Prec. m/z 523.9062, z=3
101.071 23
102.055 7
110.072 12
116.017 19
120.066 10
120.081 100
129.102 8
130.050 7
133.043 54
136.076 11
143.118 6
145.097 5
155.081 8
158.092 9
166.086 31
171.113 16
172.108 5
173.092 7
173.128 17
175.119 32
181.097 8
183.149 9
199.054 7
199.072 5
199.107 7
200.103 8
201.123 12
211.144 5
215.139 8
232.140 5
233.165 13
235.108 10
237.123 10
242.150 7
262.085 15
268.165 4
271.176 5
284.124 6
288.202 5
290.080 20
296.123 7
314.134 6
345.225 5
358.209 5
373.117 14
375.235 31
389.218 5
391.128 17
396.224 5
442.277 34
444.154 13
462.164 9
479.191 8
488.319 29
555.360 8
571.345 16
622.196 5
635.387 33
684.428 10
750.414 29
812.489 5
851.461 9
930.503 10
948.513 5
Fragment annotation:
  102.055 imm E
  120.081 imm F
  133.043 a1
  145.097 int(TA-CO)
  155.081 int(TA-H2O)
  158.092 y1-NH3
  171.113 int(PT-CO)
  173.092 int(TA)
  173.128 int(LS-CO)
  175.119 y1
  181.097 int(PT-H2O)
  199.107 int(PT)
  201.123 int(LS)
  262.085 a2
  271.176 y2-NH3
  288.202 y2
  290.080 b2
  296.123 int(PTD-H2O)
  314.134 int(PTD)
  358.209 y3-NH3
  373.117 b3-H2O
  375.235 y3
  391.128 b3
  444.154 b4-H2O
  462.164 b4
  488.319 y4
  622.196 b5
  635.387 y5
  750.414 y6
  851.461 y7
  930.503 y8-H2O
  948.513 y8
Match: C[+57.0215]ETAC[+57.0215]PTDFLSIR
How sure: almost certain
Close rivals: none close
Mods: carbamidomethylation on C1 and carbamidomethylation on C5; Formula: C65H104N18O23S2; Calculated mass: 1568.6963 Da; Precursor mass error: +0.3 ppm; Source protein: Photosystem I iron-sulfur center (psaC, Q31QV2); Protein positions: 54-66; Organism: Synechococcus elongatus; Residues the ladder does not order: C1-E2

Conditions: Sample: Synechococcus elongatus PCC 7942 = FACHB-805. Sample details: strain: PCC 7942; material: isolated thylakoid membranes; genotype: wild type; medium: BG11; treatment: growth light (40 µmol photons m-2 s-1); time: 14 days. Protease for the digest: trypsin. These spectra were measured on Q Exactive.